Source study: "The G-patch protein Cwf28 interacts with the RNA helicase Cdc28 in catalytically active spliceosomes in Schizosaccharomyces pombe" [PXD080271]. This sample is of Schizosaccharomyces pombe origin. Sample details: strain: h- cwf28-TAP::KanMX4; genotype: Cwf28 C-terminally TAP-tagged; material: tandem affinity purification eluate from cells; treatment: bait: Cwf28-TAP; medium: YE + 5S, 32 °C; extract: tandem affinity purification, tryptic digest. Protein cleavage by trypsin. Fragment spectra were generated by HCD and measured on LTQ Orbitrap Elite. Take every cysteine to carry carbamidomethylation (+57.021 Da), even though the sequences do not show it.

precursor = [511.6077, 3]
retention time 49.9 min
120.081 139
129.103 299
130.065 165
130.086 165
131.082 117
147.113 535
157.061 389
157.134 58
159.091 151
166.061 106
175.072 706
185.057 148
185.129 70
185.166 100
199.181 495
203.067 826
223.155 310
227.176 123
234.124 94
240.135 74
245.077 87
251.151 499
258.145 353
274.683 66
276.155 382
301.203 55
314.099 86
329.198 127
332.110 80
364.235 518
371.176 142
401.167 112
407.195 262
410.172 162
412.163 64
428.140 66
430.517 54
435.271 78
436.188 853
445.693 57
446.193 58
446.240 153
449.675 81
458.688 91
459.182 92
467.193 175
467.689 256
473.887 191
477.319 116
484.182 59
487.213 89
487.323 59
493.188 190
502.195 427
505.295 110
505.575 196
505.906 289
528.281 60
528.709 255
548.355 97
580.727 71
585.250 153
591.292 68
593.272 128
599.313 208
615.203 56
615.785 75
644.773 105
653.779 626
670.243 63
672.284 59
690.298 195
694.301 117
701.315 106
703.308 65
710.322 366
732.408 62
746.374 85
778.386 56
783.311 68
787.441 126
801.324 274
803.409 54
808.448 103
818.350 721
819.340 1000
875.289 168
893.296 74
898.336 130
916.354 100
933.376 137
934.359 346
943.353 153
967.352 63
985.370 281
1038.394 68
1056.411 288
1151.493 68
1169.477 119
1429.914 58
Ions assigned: 147.113 (y1), 131.082 (y2²⁺), 487.323 (y4), 787.441 (y7), 528.281 (b4), 599.313 (b5), 746.374 (b6), 803.409 (b7), 129.103 (y1-H2O), 130.086 (y1-NH3), 120.081 (immonium F)
Rank 1: EREIAFGNELLNK
Confidence: fairly high, 90%
Mods: none
Calculated monoisotopic mass: 1531.7995 Da
Precursor error: +1.2 ppm
Matched intensity: 10%
Bonds covered: 7 of 12
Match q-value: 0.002
Species: Schizosaccharomyces pombe
Precursor neutral mass: 1531.801 Da
Stretches of unproven order: E1-I4, N8-E9